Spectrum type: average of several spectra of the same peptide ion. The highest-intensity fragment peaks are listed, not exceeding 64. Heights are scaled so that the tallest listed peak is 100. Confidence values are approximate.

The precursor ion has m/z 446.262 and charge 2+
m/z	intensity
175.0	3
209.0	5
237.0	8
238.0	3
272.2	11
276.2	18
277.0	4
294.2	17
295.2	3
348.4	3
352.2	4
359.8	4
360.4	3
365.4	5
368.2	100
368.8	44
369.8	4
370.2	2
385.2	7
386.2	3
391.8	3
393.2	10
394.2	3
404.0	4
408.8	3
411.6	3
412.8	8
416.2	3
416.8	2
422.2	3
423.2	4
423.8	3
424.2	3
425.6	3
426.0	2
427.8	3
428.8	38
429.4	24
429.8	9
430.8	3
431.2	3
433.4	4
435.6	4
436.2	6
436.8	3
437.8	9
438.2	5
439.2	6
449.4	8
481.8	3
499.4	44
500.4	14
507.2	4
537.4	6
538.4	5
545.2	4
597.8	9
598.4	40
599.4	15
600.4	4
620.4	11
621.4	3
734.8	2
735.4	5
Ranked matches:
1) GVHVNLPR | 99%
Mods: none
Calculated mass: 890.5086 Da
Explained intensity: 51%
Cleavages seen: 5 of 7
Labelled peaks: 368.2: y6^2+ | 499.4: y4 | 598.4: y5 | 276.2: b3-H2O | 294.2: b3 | 599.4: y5 isotope | 500.4: y4 isotope | 620.4: b6 | 272.2: y2 | 393.2: b4 | 385.2: y3 | 735.4: y6 | 507.2: b5 | 394.2: b4 isotope | 621.4: b6 isotope

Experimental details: Species sampled: Danio rerio. MS2 fragmentation method: CID. Fragment masses are of low resolution, good to about 0.5 m/z.